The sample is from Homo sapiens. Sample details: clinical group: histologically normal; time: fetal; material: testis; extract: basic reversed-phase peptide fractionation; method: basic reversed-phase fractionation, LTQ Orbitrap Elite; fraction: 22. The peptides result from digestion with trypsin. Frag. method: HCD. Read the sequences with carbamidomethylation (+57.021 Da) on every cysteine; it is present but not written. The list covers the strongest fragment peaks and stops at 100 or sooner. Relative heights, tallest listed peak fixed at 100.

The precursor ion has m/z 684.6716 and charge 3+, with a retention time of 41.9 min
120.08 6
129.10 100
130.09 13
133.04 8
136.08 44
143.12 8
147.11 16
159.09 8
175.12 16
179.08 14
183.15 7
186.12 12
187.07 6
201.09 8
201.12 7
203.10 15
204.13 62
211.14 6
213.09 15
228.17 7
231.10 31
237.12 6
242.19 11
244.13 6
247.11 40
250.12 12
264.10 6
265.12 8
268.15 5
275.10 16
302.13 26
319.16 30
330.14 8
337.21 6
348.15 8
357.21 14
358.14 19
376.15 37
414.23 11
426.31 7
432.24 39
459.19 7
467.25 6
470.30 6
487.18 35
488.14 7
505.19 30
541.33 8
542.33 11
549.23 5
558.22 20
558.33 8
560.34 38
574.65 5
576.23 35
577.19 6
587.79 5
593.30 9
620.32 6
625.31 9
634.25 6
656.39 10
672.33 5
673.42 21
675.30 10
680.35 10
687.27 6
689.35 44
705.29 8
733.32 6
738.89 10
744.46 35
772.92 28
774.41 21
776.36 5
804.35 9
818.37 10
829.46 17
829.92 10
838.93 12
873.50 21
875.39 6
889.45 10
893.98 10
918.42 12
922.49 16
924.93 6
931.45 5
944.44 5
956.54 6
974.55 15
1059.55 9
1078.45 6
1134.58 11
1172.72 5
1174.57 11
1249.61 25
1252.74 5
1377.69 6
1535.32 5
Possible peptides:
- (-17.03)-QYTEAVKDCTEALKLDGK (confidence 0.99)
Molecular formula: C88H142N22O32S
Precursor mass error: +2.4 ppm
Bond coverage: 16 of 17
Taxon: Homo sapiens
Marked peaks: y1-H2O 129.10, y1-NH3 130.09, immonium C(cam) 133.04, immonium Y 136.08, y1 147.11, y2-H2O 186.12, internal-EA 201.09, internal-TE-CO 203.10, y2 204.13, internal-TE-H2O 213.09, internal-VK 228.17, internal-TE 231.10, internal-YT-CO 237.12, internal-LK 242.19, internal-KD 244.13, a2 247.11, internal-YT 265.12, b2 275.10, y3-NH3 302.13, y3 319.16, y6 2+ 337.21, a3 348.15, internal-KLD 357.21, b3-H2O 358.14, b3 376.15, y4-H2O 414.23, internal-ALKL 426.31, y4 432.24, internal-LKLD 470.30, b4-H2O 487.18, b4 505.19, y5-H2O 542.33, b5-H2O 558.22, y5 560.34, b5 576.23, y16 3+ 593.30, y11 2+ 625.31, y6-NH3 656.39, y6 673.42, b6 675.30, y12-H2O 2+ 680.35, y12 2+ 689.35, y13 2+ 738.89, y7 744.46, y14 2+ 774.41, y15-H2O 2+ 829.92, y15 2+ 838.93, y8 873.50, y16 2+ 889.45, b8 918.42, b16 2+ 924.93, b17-H2O 2+ 944.44, y9-H2O 956.54, y9 974.55, b9 1078.45, y10 1134.58, y11 1249.61, y12 1377.69